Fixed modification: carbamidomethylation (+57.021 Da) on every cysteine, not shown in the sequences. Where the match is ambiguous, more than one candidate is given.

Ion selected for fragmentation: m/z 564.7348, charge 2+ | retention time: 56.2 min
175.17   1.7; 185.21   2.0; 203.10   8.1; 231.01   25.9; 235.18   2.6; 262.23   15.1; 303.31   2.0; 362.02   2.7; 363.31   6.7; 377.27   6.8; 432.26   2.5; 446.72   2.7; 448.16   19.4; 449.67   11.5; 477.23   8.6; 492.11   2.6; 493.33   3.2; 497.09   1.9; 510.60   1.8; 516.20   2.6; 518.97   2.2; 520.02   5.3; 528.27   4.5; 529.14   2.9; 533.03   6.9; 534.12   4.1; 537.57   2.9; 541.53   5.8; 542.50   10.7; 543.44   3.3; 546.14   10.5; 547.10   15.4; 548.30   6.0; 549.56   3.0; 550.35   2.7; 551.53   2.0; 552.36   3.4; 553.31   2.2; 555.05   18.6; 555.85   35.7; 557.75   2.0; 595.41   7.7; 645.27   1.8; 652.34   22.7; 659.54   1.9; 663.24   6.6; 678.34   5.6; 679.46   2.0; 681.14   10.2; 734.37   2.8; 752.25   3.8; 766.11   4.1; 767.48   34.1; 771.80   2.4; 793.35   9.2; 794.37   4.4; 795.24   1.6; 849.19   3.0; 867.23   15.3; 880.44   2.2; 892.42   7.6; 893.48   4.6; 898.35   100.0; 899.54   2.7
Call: TEMDGFADSR
Match confidence: confident, 99%
Mods: none | Chemical formula: C45H69N13O19S | Error: -0.3 ppm | Matched intensity: 65% | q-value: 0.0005 | Protein's organism: Saccharomyces cerevisiae | Stretches of unproven order: T1-E2
Assigned peaks: y1 = 175.17; y2 = 262.23; y3 = 377.27; y4 = 448.16; y5 = 595.41; y6 = 652.34; y7 = 767.48; y8 = 898.35; y8^2+ = 449.67; b2 = 231.01; b3 = 362.02; b4 = 477.23; b6 = 681.14; b7 = 752.25; b8 = 867.23; y8-18 = 880.44; b5-18 = 516.20; b6-18 = 663.24; b7-18 = 734.37; b8-18 = 849.19; a2 = 203.10; prec-18^2+ = 555.85; y8 isotope = 899.54

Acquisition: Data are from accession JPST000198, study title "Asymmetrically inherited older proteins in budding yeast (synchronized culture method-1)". Sample origin: Saccharomyces cerevisiae. The study looks for older proteins that are asymmetrically kept by budding yeast mother cells during division. Cells were synchronized in G1 with alpha-factor mating pheromone, then grown through one cycle while newly made proteins were labelled with a stable isotope amino acid. Mother and daughter cells were then separated and analysed in three datasets, each split into fractions. Experimental condition: material: daughter cells; treatment: alpha-factor synchronization; time: one cell cycle after G1 release; fraction: fraction 1. The proteins had been digested by trypsin. Data were collected on LTQ Orbitrap. Fragment tolerance: 0.5 m/z.